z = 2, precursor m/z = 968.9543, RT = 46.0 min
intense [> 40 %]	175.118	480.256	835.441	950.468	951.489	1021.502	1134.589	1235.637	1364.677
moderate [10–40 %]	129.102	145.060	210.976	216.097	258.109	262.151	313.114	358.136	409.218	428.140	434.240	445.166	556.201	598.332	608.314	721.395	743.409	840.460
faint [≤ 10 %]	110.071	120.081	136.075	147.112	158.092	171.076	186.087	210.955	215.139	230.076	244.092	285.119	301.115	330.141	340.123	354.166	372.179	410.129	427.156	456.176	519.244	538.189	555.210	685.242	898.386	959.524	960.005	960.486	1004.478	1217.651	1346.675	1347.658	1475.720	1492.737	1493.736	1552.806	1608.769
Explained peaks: 120.081 (immonium F), 145.060 (b(2)), 158.092 (y(1)-NH3), 175.118 (y(1)), 186.087 (internal AN), 215.139 (internal TL), 216.097 (b(3)), 230.076 (internal ND), 244.092 (internal DQ), 258.109 (internal QE), 262.151 (y(2)), 301.115 (internal AND), 313.114 (b(4)-NH3), 330.141 (b(4)), 358.136 (internal NDQ), 409.218 (y(3)), 427.156 (b(5)-H2O), 428.140 (b(5)-NH3), 445.166 (b(5)), 480.256 (y(4)), 555.210 (b(6)-H2O), 556.201 (b(6)-NH3), 608.314 (y(5)), 685.242 (b(7)-NH3), 721.395 (y(6)), 835.441 (y(7)), 898.386 (b(9)-H2O), 950.468 (y(8)), 1004.478 (y(9)-NH3), 1021.502 (y(9)), 1134.589 (y(10)), 1235.637 (y(11)), 1346.675 (y(12)-H2O), 1347.658 (y(12)-NH3), 1364.677 (y(12)), 1475.720 (y(13)-NH3), 1492.737 (y(13)), 1493.736 (y(13) isotope)
Top candidate: SGANDQETLADNIQAFSR
Certainty: 99%
Monoisotopic mass: 1935.8922 Da
Precursor error: +0.9 ppm
Explained intensity: 72%
Bond coverage: 16 of 17
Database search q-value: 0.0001
From protein: 2-Hydroxyacid oxidase 1 (Hao1, Q9WU19)
Residues: 29-46
Protein's organism: Mus musculus
Neutral mass: 1935.894 Da

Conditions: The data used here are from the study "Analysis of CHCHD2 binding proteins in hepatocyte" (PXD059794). In terms of species, the sample is from Mus musculus. The proteins underwent trypsin digestion. Source instrument: Q Exactive HF.